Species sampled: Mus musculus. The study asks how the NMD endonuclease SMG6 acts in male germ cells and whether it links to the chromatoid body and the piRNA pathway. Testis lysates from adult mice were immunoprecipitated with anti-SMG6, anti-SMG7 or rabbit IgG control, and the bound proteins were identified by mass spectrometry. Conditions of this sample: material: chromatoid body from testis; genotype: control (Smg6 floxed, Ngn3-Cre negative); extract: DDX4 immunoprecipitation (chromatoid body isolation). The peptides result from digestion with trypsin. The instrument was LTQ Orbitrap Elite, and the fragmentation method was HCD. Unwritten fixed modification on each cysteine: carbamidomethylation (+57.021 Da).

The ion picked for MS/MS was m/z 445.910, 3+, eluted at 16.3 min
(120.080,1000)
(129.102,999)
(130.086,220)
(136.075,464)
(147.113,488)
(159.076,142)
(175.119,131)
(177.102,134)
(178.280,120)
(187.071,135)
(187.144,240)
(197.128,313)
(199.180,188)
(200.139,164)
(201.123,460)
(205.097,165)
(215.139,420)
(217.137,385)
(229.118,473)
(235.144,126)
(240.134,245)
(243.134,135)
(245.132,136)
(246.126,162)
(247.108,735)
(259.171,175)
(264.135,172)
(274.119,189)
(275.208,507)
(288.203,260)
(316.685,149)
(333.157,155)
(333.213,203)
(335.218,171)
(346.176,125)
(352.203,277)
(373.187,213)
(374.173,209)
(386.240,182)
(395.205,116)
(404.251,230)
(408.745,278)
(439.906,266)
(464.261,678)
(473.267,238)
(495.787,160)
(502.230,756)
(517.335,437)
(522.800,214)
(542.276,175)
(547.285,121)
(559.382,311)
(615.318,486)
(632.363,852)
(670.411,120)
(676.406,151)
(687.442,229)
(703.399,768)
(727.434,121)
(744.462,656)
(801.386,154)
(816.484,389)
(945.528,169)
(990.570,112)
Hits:
#1 QYVELADLEKK (prob. 0.99)
Elemental formula: C60H98N14O20
Theoretical neutral mass: 1334.7082 Da
Explained intensity: 62%
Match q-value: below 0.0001
Organism: Mus musculus
Precursor neutral mass: 1334.708 Da
Residues the ladder does not order: Q1-Y2
Peak labels:
147.11	y1+ +K
275.21	y2+ +K
404.25	y3+ +E
517.34	y4+ +L
259.17	y4++
632.36	y5+ +D
316.69	y5++
703.40	y6+ +A
352.20	y6++
816.48	y7+ +L
408.75	y7++
945.53	y8+ +E
473.27	y8++
522.80	y9++ +V
129.10	y1-H2O+
130.09	y1-NH3+
386.24	y3-H2O+
464.26	y8-H2O++
274.12	b2-H2O+
373.19	b3-H2O+
374.17	b3-NH3+
502.23	b4-H2O+
615.32	b5-H2O+
801.39	b7-H2O+
264.14	a2+
439.91	precursor-H2O+++
159.08	int. AD-CO
187.07	int. AD
201.12	int. VE-CO
215.14	int. EL-CO
229.12	int. VE
243.13	int. EL
136.08	immonium Y